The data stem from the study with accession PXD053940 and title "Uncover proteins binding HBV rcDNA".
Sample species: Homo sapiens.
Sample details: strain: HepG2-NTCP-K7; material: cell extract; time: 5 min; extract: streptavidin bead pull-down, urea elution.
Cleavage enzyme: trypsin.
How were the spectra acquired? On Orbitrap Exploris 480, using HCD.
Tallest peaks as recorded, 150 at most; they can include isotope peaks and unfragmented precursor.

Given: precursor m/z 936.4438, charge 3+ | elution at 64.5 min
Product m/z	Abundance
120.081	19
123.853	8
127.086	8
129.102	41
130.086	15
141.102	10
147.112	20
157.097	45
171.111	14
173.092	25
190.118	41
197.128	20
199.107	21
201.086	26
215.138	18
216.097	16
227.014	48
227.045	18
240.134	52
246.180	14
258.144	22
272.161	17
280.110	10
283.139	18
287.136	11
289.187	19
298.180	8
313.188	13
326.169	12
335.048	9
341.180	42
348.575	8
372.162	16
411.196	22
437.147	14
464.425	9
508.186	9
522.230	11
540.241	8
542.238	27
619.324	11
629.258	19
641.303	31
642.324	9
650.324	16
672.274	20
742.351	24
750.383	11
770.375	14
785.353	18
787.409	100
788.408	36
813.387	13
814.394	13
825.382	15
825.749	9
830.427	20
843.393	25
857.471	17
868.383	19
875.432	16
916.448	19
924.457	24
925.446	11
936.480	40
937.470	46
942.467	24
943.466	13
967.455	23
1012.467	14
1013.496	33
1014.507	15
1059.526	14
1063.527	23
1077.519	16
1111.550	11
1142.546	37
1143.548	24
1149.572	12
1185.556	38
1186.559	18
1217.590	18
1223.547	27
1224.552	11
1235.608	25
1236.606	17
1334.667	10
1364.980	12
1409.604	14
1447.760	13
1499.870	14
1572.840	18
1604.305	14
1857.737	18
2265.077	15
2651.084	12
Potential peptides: unassigned